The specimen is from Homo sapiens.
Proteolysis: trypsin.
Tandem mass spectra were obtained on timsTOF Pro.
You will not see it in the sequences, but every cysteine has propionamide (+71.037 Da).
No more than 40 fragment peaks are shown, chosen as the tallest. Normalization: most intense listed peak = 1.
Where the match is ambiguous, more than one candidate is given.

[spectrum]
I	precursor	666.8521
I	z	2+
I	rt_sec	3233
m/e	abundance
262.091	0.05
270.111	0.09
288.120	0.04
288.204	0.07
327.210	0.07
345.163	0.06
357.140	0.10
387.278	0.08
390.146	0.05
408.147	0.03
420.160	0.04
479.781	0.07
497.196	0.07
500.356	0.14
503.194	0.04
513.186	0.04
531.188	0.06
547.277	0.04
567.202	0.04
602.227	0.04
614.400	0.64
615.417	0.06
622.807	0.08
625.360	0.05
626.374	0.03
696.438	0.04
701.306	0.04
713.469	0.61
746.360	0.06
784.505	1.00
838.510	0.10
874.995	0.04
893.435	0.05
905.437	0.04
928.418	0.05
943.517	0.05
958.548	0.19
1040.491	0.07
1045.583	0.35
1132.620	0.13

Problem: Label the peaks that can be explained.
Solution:
- b3-H2O, 270.111
- b3, 288.120
- y2, 288.204
- int. CAV, 345.163
- b4-H2O, 357.140
- y3, 387.278
- y8 2+, 479.781
- y4, 500.356
- b5-H2O, 531.188
- b6-H2O, 602.227
- y5, 614.400
- y6-NH3, 696.438
- y6, 713.469
- y7, 784.505
- b9-H2O, 928.418
- y8, 958.548
- y9, 1045.583
- y10, 1132.620

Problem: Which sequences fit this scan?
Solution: EASSCAVNLVLR
Match confidence: confident, 99%
Other candidates: none in contention

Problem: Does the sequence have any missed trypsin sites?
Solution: There are none.